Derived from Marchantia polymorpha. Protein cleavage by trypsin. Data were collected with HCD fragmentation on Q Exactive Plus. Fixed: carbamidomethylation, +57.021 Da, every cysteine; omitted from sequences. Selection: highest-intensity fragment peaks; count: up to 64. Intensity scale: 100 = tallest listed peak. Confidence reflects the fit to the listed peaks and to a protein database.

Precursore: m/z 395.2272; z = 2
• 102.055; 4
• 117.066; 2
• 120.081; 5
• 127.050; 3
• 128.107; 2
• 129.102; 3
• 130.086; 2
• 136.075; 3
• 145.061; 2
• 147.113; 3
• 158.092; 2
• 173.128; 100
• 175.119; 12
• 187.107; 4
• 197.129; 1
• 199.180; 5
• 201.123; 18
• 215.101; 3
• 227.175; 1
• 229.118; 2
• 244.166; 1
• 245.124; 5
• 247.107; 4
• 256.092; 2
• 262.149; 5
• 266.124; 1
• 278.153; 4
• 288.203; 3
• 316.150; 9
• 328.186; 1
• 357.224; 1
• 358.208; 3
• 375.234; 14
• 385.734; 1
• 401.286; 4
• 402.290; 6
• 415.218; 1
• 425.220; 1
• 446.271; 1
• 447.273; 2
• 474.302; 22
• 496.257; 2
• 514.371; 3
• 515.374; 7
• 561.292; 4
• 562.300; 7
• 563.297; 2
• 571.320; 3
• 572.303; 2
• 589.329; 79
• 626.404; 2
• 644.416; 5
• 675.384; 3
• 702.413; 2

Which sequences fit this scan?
{"SLDVLSR": 0.99}

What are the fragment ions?
y1 175.119
y2 262.149
y3 375.234
y4 474.302
y5 589.329
y6 702.413
b2 201.123
b3 316.150
b4 415.218
y1-17 158.092
y2-17 245.124
y3-18 357.224
y3-17 358.208
y5-18 571.320
y5-17 572.303
a2 173.128
DV-28 internal 187.107
DV internal 215.101
LD internal 229.118
LDV internal 328.186

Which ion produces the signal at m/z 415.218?
You are looking at b4 at m/z 415.218, which corresponds to the first 4 residues (SLDV), charge 1+.

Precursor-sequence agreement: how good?
The computed m/z is 395.2269; the error is therefore +0.8 ppm.

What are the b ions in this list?
b2, b3 and b4.